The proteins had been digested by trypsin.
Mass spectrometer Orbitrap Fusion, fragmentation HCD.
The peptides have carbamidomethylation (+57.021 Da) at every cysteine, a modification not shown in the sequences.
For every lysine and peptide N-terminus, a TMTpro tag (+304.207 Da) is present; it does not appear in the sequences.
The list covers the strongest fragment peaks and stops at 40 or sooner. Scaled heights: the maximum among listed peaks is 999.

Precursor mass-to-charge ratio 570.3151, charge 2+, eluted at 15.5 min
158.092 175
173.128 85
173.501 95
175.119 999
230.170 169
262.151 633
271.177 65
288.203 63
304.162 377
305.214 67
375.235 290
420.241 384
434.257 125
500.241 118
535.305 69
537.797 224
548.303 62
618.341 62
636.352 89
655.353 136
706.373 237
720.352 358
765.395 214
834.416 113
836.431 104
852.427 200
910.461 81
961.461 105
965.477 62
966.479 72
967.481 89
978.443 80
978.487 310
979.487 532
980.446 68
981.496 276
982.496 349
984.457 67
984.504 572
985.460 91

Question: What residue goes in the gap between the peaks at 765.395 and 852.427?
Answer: Peak-to-peak difference 87.032; matches serine (S), residue mass 87.032.

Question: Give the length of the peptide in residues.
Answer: Number of residues: 7.

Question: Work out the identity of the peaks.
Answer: 175.119 is y1 +R; 288.203 is y2 +I; 375.235 is y3 +S; 706.373 is y6 +TTE; 434.257 is b1 +E; 535.305 is b2 +T; 636.352 is b3 +T; 765.395 is b4 +E; 852.427 is b5 +S; 158.092 is y1-NH3; 271.177 is y2-NH3; 618.341 is b3-H2O; 834.416 is b5-H2O; 305.214 is tag ion

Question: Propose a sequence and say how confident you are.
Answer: ETTESIR, firm, 99%

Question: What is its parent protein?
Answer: DNA polymerase delta interacting protein 2 (Poldip2, A0A8I6A984), residues 265 to 271.